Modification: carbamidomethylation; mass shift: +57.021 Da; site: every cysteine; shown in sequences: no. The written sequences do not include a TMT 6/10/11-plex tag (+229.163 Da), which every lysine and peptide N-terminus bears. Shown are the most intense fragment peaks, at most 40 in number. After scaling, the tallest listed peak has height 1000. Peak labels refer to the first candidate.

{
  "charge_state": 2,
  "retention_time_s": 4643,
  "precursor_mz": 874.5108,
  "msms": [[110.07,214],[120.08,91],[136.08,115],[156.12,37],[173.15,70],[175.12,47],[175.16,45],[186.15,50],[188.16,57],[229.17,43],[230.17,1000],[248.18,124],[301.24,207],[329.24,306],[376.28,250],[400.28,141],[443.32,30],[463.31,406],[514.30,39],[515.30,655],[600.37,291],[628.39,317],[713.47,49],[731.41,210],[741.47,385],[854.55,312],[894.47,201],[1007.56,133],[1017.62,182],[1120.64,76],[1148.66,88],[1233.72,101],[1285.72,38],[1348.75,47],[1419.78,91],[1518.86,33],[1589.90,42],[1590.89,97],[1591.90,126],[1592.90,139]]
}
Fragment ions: y1+ +K at 376.28, y2+ +S at 463.31, y3+ +H at 600.37, y4+ +M at 731.41, y5+ +Y at 894.47, y6+ +L at 1007.56, y7+ +L at 1120.64, y8+ +L at 1233.72, y9+ +D at 1348.75, y10+ +A at 1419.78, b1+ +V at 329.24, b2+ +A at 400.28, b3+ +D at 515.30, b4+ +L at 628.39, b5+ +L at 741.47, b6+ +L at 854.55, b7+ +Y at 1017.62, b8+ +M at 1148.66, b9+ +H at 1285.72, a1+ at 301.24, a5+ at 713.47, immonium H at 110.07, immonium Y at 136.08, intact tag at 230.17
Peptide: VADLLLYMHSK (0.99)
PTMs: only the fixed ones
Calculated monoisotopic mass: 1747.0108 Da
Precursor mass error: -2.2 ppm
Explained intensity: 84%
Backbone bonds with an ion: 10 of 10
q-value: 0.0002

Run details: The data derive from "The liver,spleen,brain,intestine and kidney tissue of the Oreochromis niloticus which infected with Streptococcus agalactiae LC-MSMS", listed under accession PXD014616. Organism(s): Oreochromis niloticus niloticus. Nile tilapia were infected with a virulent Streptococcus agalactiae strain (HN016) or its attenuated passage-derived strain (YM001), alongside uninfected controls, to study how the pathogen causes acute meningitis. Host tissues were analysed by TMT-labelled quantitative proteomics with high-pH peptide fractionation. Conditions of this sample: fraction: 10. Enzymatic digestion was performed using trypsin. MS2 spectra: HCD, acquired on Q Exactive.